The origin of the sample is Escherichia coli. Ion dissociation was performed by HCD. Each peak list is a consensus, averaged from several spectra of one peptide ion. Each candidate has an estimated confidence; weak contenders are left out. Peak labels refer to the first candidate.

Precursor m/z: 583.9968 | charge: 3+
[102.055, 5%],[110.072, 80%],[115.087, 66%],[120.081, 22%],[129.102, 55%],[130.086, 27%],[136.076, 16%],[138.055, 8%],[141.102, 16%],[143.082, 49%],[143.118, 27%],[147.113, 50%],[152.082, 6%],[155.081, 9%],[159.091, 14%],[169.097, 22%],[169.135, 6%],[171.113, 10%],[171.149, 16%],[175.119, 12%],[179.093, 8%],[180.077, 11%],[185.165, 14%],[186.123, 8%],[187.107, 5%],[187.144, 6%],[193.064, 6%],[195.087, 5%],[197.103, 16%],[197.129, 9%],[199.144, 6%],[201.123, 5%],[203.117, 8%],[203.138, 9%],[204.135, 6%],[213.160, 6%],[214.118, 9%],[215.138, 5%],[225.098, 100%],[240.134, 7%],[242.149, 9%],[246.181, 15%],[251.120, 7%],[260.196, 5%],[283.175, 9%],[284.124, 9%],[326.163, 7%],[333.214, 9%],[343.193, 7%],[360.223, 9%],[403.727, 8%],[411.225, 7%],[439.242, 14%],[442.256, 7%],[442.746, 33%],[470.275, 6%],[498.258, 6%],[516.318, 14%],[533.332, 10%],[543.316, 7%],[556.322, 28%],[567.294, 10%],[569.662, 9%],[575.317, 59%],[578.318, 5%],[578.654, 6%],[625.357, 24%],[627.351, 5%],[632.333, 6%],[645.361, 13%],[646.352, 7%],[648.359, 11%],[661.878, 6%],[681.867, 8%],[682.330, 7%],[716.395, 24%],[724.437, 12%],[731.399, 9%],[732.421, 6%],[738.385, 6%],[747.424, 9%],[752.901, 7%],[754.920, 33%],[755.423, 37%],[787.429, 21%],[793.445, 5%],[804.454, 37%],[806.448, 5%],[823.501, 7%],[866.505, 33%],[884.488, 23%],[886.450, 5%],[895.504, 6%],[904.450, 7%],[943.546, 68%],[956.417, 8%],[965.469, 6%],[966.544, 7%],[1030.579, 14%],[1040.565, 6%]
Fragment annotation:
147.113,y1
246.181,y2
360.223,y3
516.318,y5
645.361,y6
716.395,y7
787.429,y8
884.488,y9
442.746,y9++
661.878,y13++
754.920,y14++
804.454,y15++
143.082,b1
242.149,b2
866.505,b7
646.352,b12++
752.901,b14++
129.102,y1-H2O
130.086,y1-NH3
343.193,y3-NH3
627.351,y6-H2O
575.317,y12-NH3++
567.294,b4-NH3
793.445,b15-H2O++
115.087,a1
578.318,p-NH3+++
240.134,internal PAA
283.175,internal PGK
442.256,internal VWR
102.055,imm E
159.091,imm W
578.654,p-NH3+++ 13C
755.423,y14++ 13C
Best candidate: [Carbamyl]-VVWRPGKPAAEGVNVK - 99%
Formula: C79H128N24O21
Monoisotopic mass: 1748.9686 Da
Share of listed intensity explained: 45%
Bond coverage: 12 of 15
Protein match: Small ribosomal subunit biogenesis GTPase RsgA (rsgA, P39286)
Organism: Escherichia coli